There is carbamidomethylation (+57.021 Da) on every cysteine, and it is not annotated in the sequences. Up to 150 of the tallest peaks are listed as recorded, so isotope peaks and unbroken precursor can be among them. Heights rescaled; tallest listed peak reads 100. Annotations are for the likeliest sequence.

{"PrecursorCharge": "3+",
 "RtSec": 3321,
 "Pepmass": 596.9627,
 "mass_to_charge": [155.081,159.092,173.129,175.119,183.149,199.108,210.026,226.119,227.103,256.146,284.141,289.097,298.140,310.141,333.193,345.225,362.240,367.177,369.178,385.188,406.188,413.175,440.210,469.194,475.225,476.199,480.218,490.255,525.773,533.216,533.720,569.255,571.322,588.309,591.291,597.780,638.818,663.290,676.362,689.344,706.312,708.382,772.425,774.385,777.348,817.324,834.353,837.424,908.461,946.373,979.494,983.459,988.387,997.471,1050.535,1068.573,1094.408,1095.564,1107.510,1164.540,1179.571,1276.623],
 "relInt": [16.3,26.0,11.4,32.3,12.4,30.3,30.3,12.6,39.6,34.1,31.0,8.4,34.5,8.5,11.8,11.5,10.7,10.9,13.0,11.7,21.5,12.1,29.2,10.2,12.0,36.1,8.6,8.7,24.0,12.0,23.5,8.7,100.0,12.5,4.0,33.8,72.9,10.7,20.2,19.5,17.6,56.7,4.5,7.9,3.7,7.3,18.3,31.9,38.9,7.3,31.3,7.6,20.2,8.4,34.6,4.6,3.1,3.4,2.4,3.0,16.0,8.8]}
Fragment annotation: 175.119 -> y1; 345.225 -> y3; 571.322 -> y5; 708.382 -> y6; 837.424 -> y7; 908.461 -> y8; 979.494 -> y9; 490.255 -> y9++; 1050.535 -> y10; 525.773 -> y10++; 1179.571 -> y11; 1276.623 -> y12; 638.818 -> y12++; 689.344 -> y13++; 226.119 -> b3; 591.291 -> parent-NH3+++; 155.081 -> int(GP); 199.108 -> int(TP); 227.103 -> int(PE); 256.146 -> int(PW-CO); 284.141 -> int(PW); 298.140 -> int(PEA); 367.177 -> int(PWT-H2O); 369.178 -> int(PEAA); 385.188 -> int(PWT); 569.255 -> int(PEAAAE); 159.092 -> imm(W)
Proposed peptide: AGPWTPEAAAEHPEAVR
How sure: firm
Chemical formula: C79H117N23O25
Calculated monoisotopic mass: 1787.8591 Da
Matched intensity: 63%
Cleavages seen: 12 of 16
Taxon: Salmo salar
Residues the ladder does not order: A1-P3, P13-E14, A15-V16

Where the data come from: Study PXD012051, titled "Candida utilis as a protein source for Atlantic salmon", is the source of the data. The sample comes from Salmo salar. Sample conditions: material: blood plasma. The digest was prepared with trypsin. The instrument used was Q Exactive.